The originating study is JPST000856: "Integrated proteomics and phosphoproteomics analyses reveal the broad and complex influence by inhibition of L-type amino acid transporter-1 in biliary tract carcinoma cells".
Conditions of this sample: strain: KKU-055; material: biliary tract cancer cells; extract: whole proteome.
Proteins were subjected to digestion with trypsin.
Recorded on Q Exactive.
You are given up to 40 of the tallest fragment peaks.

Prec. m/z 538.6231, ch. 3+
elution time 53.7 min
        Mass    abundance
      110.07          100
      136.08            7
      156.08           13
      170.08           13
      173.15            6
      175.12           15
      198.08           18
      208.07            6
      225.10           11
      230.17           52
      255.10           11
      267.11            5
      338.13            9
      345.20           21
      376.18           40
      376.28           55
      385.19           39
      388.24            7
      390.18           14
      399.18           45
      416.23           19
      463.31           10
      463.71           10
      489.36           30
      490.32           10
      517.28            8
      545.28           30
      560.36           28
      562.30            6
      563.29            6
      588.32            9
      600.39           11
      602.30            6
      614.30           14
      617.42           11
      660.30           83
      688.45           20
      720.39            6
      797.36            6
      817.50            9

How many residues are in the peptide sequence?
The peptide has 10 residues.

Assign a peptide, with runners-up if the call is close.
[TMT6plex]-DAEN[Deamidated]HEAQLK[TMT6plex] (confidence 99%)

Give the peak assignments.
376.28 = y1+ | 489.36 = y2+ | 617.42 = y3+ | 688.45 = y4+ | 817.50 = y5+ | 345.20 = b1+ | 416.23 = b2+ | 545.28 = b3+ | 660.30 = b4+ | 797.36 = b5+ | 399.18 = b5++ | 463.71 = b6++ | 600.39 = y3-NH3+ | 390.18 = b5-H2O++ | 388.24 = a2+ | 517.28 = a3+ | 267.11 = int HE | 110.07 = imm H | 230.17 = tag ion

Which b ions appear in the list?
b1, b2, b3, b4, b5 and b6.